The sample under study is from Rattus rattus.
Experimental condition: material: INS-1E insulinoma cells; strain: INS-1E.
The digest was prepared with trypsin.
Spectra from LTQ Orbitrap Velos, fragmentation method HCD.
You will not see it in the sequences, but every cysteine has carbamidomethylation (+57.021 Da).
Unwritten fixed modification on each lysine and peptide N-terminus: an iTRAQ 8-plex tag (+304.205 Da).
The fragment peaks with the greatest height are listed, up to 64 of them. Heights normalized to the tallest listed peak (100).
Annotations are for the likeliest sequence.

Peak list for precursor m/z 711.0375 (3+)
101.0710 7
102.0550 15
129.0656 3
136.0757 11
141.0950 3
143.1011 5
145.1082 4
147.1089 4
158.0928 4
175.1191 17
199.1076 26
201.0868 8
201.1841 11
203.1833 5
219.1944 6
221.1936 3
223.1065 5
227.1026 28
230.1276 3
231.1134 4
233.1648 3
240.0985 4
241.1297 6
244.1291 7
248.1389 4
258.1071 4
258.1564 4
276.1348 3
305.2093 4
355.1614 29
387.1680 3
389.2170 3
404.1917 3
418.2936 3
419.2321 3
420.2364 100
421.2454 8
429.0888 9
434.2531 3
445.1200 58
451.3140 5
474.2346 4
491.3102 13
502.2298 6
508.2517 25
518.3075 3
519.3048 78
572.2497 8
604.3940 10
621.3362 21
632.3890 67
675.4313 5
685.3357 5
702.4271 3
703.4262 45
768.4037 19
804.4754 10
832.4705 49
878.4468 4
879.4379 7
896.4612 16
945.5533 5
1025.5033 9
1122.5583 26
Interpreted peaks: [(175.1191, "y1 +R"), (572.2497, "y4 +SYM[Oxidation]"), (685.3357, "y5 +L"), (420.2364, "b1 +D"), (519.3048, "b2 +V"), (632.3890, "b3 +L"), (703.4262, "b4 +A"), (832.4705, "b5 +E"), (945.5533, "b6 +I"), (158.0928, "y1-NH3"), (258.1564, "y2-CH4SO"), (508.2517, "y4-CH4SO"), (621.3362, "y5-CH4SO"), (768.4037, "y6-CH4SO"), (896.4612, "y7-CH4SO"), (1025.5033, "y8-CH4SO"), (1122.5583, "y9-CH4SO"), (491.3102, "a2"), (604.3940, "a3"), (675.4313, "a4"), (804.4754, "a5"), (199.1076, "int. PE-CO"), (201.0868, "int. AE"), (227.1026, "int. PE"), (240.0985, "int. EQ-H2O"), (248.1389, "int. QF-CO"), (258.1071, "int. EQ"), (276.1348, "int. QF"), (355.1614, "int. PEQ"), (389.2170, "int. QFL"), (502.2298, "int. PEQF"), (101.0710, "imm Q"), (102.0550, "imm E"), (136.0757, "imm Y"), (305.2093, "cleaved tag"), (421.2454, "b1 iso1")]
Plausible peptides:
* DVLAEIPEQFLSYM[Oxidation]R [near certain, 99%]
Modifications: oxidation on M14 | Chemical formula: C89[13C]7H151N22[15N]O29S | Intensity explained: 80% | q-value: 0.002 | Protein: Copine-8 (Cpne8, B5DEX3) | Precursor neutral mass: 2130.091 Da | Order not shown by the fragments: P7-F10, S12-M14